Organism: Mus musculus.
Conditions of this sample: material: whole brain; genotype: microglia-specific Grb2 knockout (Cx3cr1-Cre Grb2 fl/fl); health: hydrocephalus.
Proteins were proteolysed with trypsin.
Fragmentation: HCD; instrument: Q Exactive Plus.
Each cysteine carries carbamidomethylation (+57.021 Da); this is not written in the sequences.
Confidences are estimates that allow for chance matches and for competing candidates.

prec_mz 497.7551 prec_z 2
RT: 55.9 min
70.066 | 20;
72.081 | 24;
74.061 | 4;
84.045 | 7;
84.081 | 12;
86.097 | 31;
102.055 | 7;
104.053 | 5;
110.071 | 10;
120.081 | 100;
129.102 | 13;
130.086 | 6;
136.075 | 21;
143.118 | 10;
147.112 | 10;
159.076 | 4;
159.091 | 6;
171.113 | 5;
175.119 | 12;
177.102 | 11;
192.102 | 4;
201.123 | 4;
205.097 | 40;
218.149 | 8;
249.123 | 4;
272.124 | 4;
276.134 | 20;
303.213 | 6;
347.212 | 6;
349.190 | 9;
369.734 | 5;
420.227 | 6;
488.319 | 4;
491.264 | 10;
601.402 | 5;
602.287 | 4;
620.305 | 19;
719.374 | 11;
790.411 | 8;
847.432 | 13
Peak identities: 72.081: immonium V | 84.045: immonium E-H2O | 84.081: immonium K-NH3 | 102.055: immonium E | 104.053: immonium M | 120.081: immonium F | 129.102: y1-H2O | 130.086: y1-NH3 | 143.118: internal AV-CO | 147.112: y1 | 171.113: internal AV | 177.102: a2 | 201.123: y2-NH3 | 205.097: b2 | 218.149: y2 | 272.124: internal EAA | 276.134: b3 | 349.190: y3 | 420.227: y4 | 491.264: y5 | 620.305: y6 | 719.374: y7 | 790.411: y8 | 847.432: y9
Best hit: FGAVEAAMAK (confidence 99%)
Formula: C44H71N11O13S
Intensity explained: 71%
Bonds covered: 9 of 9
Source protein: Prostaglandin E synthase 2 (Ptges2, Q8BWM0)
Protein's organism: Mus musculus
Order taken from the database: none